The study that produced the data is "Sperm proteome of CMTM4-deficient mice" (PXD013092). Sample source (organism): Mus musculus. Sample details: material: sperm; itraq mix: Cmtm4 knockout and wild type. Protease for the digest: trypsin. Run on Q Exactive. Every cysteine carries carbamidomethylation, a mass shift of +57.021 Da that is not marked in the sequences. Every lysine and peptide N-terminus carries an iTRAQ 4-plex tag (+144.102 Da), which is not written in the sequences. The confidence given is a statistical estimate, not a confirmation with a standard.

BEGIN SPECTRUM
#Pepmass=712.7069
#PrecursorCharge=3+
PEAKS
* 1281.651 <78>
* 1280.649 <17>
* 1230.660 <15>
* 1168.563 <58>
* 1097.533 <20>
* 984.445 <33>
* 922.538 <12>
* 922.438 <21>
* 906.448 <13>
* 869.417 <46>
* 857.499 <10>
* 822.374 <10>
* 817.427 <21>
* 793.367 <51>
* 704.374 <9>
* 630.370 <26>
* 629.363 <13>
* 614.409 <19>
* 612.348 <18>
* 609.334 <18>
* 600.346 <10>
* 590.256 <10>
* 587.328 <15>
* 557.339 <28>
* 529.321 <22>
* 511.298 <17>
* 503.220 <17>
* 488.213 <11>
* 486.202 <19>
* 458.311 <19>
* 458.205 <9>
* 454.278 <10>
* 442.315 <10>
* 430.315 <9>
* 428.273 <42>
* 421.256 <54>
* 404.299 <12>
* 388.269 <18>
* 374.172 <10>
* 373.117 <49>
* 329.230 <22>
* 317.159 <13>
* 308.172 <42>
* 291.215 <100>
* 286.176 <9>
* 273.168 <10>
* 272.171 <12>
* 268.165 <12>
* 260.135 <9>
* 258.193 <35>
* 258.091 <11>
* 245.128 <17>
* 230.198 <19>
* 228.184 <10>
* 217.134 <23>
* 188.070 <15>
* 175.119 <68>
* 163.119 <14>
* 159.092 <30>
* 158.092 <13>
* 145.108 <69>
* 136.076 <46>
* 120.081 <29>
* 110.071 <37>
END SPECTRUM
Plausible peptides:
1. YIPCDIPFENLTTHK [confident, 99%]
Mods: only the fixed ones | Molecular formula: C92[13C]6H150N22[15N]2O27S | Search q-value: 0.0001 | Order not fixed by the main ion series: P3-D5, P7-E9, N10-L11
Marked peaks:
imm. H: 110.071
imm. F: 120.081
imm. Y: 136.076
intact tag: 145.108
y1: 291.215
b1: 308.172
int. PCD: 373.117
int. PFE: 374.172
b2: 421.256
y2: 428.273
int. IPCD: 486.202
int. PFEN: 488.213
y3: 529.321
y4: 630.370
b5: 793.367
y6: 857.499
b6: 906.448
y9: 1230.660